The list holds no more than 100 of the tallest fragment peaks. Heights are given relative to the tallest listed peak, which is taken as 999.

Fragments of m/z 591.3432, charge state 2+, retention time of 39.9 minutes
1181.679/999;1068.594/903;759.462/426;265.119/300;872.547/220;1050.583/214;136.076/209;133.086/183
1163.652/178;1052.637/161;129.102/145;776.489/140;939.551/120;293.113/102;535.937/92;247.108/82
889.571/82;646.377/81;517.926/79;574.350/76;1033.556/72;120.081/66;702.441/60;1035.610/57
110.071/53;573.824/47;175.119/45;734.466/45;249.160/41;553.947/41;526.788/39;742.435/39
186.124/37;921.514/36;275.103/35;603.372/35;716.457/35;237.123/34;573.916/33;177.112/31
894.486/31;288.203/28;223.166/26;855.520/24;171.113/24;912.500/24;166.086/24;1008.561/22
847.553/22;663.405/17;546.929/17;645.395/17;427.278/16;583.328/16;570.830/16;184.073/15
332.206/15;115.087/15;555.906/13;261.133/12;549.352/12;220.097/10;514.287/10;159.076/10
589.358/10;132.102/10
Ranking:
1) EYLGKFRRL (99%)
Modified residues: none; Formula: C55H88N16O13; Precursor mass error: +0.1 ppm; Matched intensity: 54%; Bonds covered: 5 of 8; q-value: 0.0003; Protein: La-related protein 1 (LARP1, Q6PKG0); Residues: 1013-1021; Protein's organism: Homo sapiens
Matched peaks:
132.102,y1
288.203,y2
776.489,y6
889.571,y7
1052.637,y8
293.113,b2
894.486,b7
1050.583,b8
427.278,y3-NH3
574.350,y4-NH3
702.441,y5-NH3
759.462,y6-NH3
872.547,y7-NH3
1035.610,y8-NH3
275.103,b2-H2O
1033.556,b8-NH3
265.119,a2
1181.679,parent
120.081,F immonium
136.076,Y immonium

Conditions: The sample was prepared from Homo sapiens. Experimental condition: material: lung tumor tissue; clinical group: non-small cell lung carcinoma; extract: MHC class I immunoprecipitation (W6/32), eluted peptides. No enzymatic digestion preceded the measurement of these peptides. Instrument used: orbitrap.